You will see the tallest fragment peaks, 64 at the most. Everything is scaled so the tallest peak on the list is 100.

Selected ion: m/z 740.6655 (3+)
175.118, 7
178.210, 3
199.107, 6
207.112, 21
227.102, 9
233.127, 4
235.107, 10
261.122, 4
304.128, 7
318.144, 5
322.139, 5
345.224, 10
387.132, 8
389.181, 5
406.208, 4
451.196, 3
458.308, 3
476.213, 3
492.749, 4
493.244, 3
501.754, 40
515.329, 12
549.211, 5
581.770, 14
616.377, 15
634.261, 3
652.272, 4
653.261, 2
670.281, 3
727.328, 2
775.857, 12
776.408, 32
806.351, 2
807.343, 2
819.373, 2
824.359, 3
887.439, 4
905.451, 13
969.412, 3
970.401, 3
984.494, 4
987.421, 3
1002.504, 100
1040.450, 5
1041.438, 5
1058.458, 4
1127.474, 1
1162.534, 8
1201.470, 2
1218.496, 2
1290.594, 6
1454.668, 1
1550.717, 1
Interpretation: SFSFNSPYGAC[Carbamidomethyl]PEC[Carbamidomethyl]TGLGIR
ID confidence: high
Molecular formula: C96H142N26O31S2; Backbone bonds with an ion: 16 of 19; Source protein: UvrABC system protein A (uvrA, A0QYW4); Protein positions: 272-291; Protein's organism: Mycolicibacterium smegmatis; Measured neutral mass: 2218.975 Da
Fragment matches:
y1 175.118
int(PE-CO) 199.107
a2 207.112
int(PE) 227.102
int(PY-CO) 233.127
b2 235.107
int(PY) 261.122
b3-H2O 304.128
int(PYG) 318.144
b3 322.139
y3 345.224
int(C[Carbamidomethyl]PE) 387.132
int(PYGA) 389.181
b4-H2O 451.196
y4 458.308
y9-H2O++ 492.749
y9-NH3++ 493.244
y9++ 501.754
y5 515.329
int(PYGAC[Carbamidomethyl]) 549.211
y10++ 581.770
y6 616.377
b6-H2O 652.272
b6-NH3 653.261
b6 670.281
y13++ 727.328
y14++ 775.857
y7 776.408
y15++ 819.373
y8-H2O 887.439
y8 905.451
b9-H2O 969.412
b9-NH3 970.401
y9-H2O 984.494
b9 987.421
y9 1002.504
b10-H2O 1040.450
b10-NH3 1041.438
b10 1058.458
y10 1162.534
b11-NH3 1201.470
b11 1218.496
y12 1290.594
y14 1550.717

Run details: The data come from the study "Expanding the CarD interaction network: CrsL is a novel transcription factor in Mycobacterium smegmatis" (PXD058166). Organism of origin: Mycolicibacterium smegmatis. Proteins were subjected to digestion with trypsin. Acquired on Orbitrap Fusion Lumos with HCD.